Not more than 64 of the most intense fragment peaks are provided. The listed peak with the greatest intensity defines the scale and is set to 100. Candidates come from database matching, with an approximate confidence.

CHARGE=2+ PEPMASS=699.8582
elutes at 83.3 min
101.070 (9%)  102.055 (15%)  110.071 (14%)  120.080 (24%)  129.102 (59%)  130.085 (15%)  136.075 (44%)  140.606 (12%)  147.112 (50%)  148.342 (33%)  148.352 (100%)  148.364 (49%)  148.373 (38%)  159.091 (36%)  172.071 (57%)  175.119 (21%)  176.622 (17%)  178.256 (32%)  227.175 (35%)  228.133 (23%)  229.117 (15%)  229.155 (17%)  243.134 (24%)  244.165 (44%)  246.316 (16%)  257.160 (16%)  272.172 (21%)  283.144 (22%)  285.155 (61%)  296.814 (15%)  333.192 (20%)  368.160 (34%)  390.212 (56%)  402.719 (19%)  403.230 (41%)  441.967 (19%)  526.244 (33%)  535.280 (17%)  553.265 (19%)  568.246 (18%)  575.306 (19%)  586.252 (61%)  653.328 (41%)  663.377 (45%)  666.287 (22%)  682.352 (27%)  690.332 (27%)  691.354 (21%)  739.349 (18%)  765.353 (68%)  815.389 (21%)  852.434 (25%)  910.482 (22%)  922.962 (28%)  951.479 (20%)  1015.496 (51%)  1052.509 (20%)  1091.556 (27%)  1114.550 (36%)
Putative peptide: GNIVYIM(ox)NSFPK (99%)
Modified residues: oxidation on M7 | Elemental formula: C64H99N15O18S | Monoisotopic mass: 1397.7013 Da | Share of listed intensity explained: 30% | Bond coverage: 7 of 11 | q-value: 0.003
What each peak is:
147.112 → y1
244.165 → y2
739.349 → y6
852.434 → y7
1015.496 → y8
1114.550 → y9
172.071 → b2
285.155 → b3
129.102 → y1-H2O
130.085 → y1-NH3
1091.556 → b10-CH4SO
257.160 → a3
691.354 → precursor-NH3²⁺
120.080 → imm(F)
136.075 → imm(Y)

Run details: Conditions of this sample: organism: Saccharomyces cerevisiae. The digest was prepared with trypsin. Fragmentation | HCD.